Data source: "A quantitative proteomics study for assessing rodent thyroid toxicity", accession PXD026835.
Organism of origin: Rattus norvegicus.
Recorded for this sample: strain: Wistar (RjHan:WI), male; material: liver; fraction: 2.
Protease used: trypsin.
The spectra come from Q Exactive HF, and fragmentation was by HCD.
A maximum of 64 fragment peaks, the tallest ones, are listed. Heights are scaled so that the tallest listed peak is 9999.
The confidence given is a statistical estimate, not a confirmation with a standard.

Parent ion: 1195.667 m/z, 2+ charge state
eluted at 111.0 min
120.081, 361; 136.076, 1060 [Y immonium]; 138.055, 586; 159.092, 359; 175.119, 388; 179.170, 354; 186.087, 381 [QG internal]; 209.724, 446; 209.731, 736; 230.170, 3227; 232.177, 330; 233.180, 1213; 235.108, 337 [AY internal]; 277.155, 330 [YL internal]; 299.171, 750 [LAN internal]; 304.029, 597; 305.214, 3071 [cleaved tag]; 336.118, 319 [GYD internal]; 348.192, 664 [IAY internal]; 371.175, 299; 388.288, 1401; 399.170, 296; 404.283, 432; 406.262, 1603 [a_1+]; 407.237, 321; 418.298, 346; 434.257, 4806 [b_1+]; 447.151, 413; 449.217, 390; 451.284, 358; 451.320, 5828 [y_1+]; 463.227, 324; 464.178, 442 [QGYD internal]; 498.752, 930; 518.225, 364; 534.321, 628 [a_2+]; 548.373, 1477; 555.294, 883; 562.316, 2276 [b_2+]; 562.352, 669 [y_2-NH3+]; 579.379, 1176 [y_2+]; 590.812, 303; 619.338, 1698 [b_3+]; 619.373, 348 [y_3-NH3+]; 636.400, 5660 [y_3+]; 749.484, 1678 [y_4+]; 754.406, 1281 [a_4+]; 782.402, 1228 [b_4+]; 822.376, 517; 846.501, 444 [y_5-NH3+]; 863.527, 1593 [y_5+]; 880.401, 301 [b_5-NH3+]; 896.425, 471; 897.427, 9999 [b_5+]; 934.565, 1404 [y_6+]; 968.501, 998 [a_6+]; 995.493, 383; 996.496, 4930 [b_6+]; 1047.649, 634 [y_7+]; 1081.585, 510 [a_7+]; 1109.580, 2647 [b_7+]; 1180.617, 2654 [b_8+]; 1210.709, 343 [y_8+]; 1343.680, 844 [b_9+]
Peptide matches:
* [TMTpro]-EQGYDVIAYLANIGQK[TMTpro], 99%
Modified residues: a TMTpro tag on the N-terminus and a TMTpro tag on K16
Chemical formula: C96[13C]14H174N22[15N]4O32
Intensity explained: 77%
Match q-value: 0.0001
Taxon: Rattus norvegicus
Stretches of unproven order: none